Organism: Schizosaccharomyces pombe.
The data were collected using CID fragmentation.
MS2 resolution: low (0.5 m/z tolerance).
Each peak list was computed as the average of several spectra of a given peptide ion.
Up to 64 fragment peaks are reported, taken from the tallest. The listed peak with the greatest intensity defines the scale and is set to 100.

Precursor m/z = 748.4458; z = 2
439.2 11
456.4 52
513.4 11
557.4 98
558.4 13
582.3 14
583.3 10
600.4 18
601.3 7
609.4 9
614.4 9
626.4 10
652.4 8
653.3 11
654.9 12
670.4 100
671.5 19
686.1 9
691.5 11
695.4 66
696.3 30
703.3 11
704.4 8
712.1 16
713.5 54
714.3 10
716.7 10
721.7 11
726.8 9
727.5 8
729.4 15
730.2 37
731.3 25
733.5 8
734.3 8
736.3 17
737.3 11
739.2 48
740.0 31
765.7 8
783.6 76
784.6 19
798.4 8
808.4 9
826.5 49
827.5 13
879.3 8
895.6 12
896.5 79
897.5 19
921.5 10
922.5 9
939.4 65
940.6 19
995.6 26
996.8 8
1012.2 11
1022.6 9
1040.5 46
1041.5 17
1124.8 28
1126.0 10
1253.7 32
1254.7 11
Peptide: NKEEVLILTPIAR (99%)
PTMs: none
Elemental formula: C67H118N18O20
Intensity explained: 74%
Order not fixed by the main ion series: P10-R13
Peaks accounted for: 456.4 is y4, 557.4 is y5, 670.4 is y6, 783.6 is y7, 896.5 is y8, 995.6 is y9, 1124.8 is y10, 1253.7 is y11, 691.5 is y12++, 600.4 is b5, 713.5 is b6, 826.5 is b7, 939.4 is b8, 1040.5 is b9, 439.2 is y4-NH3, 582.3 is b5-H2O, 695.4 is b6-H2O, 808.4 is b7-H2O, 921.5 is b8-H2O, 1022.6 is b9-H2O, 798.4 is a7, 739.2 is parent-H2O++, 558.4 is y5 M+1, 601.3 is b5 M+1, 671.5 is y6 M+1, 696.3 is b6-H2O M+1, 784.6 is y7 M+1, 827.5 is b7 M+1, 897.5 is y8 M+1, 940.6 is b8 M+1, 1041.5 is b9 M+1, 1126.0 is y10 M+1, 1254.7 is y11 M+1